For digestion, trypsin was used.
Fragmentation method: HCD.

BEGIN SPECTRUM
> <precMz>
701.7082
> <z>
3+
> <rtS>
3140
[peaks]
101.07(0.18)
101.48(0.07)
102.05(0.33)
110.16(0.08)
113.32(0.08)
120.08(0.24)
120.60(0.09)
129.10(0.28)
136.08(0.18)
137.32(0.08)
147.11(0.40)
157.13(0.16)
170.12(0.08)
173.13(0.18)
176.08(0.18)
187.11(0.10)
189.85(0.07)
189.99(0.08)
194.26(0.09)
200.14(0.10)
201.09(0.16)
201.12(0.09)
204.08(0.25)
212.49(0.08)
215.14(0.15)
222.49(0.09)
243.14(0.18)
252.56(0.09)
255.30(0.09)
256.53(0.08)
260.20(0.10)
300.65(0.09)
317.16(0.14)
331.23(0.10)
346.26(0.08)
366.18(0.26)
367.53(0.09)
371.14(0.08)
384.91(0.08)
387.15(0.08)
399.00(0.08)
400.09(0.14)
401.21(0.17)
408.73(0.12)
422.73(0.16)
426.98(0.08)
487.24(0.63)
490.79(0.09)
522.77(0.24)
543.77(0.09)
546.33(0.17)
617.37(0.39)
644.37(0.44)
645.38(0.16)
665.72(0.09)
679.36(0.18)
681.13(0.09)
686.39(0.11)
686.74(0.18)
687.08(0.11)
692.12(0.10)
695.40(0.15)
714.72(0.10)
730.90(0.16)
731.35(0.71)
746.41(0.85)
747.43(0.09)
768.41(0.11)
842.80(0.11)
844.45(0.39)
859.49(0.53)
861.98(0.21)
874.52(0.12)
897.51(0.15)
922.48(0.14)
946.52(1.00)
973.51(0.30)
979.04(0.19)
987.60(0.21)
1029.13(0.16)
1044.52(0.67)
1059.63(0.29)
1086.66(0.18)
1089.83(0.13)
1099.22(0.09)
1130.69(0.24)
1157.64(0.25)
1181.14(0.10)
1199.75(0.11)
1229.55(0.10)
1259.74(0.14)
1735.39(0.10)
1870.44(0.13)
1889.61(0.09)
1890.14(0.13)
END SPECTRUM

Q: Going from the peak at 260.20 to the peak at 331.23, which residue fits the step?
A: The match is alanine (A): gap 71.03, residue mass 71.04.

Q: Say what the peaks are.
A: 101.07 = Q immonium, 102.05 = E immonium, 129.10 = y1-H2O, 147.11 = y1, 260.20 = y2, 331.23 = y3, 366.18 = b6^2+, 422.73 = b7^2+, 487.24 = b8^2+, 546.33 = y5, 617.37 = y6, 679.36 = b12^2+, 731.35 = b6, 746.41 = y7, 844.45 = b7, 859.49 = y8, 946.52 = y9, 1044.52 = b9

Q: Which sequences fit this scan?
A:
  M[Oxidation]RLEGQLEALSLEASQALK: 0.99

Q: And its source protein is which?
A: Golgin subfamily A member 3 (GOLGA3, Q08378), residues 415 to 433.

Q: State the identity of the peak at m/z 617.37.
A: m/z 617.37 is identified as y6, representing the last 6 residues (ASQALK), charge 1+.